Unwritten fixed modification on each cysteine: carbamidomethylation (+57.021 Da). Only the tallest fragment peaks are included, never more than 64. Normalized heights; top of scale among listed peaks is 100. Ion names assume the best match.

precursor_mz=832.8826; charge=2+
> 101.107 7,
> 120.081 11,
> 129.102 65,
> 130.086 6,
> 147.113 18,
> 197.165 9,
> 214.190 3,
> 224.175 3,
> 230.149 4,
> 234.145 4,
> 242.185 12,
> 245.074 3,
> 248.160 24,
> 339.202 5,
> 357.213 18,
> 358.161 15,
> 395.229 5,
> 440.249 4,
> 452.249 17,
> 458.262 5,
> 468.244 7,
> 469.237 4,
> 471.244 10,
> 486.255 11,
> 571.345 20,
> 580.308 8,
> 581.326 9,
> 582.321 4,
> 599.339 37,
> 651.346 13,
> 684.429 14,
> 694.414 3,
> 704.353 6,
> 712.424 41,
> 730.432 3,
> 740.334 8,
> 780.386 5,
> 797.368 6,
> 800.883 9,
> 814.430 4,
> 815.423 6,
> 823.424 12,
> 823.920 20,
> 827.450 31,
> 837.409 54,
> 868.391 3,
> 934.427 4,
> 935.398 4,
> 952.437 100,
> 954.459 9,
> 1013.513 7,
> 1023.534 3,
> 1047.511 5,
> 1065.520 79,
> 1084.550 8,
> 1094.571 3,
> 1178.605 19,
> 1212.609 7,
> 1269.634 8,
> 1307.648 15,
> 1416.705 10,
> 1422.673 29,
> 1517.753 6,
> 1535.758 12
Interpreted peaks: 147.113 [y1 +K], 234.145 [y2 +S], 797.368 [y7], 1023.534 [y9 +LI], 1094.571 [y10 +A], 868.391 [b8], 129.102 [y1-H2O], 130.086 [y1-NH3], 800.883 [parent-CH4SO++], 101.107 [immonium K]
Assignment: DNGM[+15.9949]HALIGYDDLSK
Estimated confidence: probable
Modified residues: oxidation on M4 | Monoisotopic mass: 1663.7512 Da | Explained intensity: 14% | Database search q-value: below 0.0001 | Stretches of unproven order: D1-H5, G9-L13

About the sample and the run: Enzyme: trypsin. Fragment spectra were generated by HCD and measured on Orbitrap Exploris 480.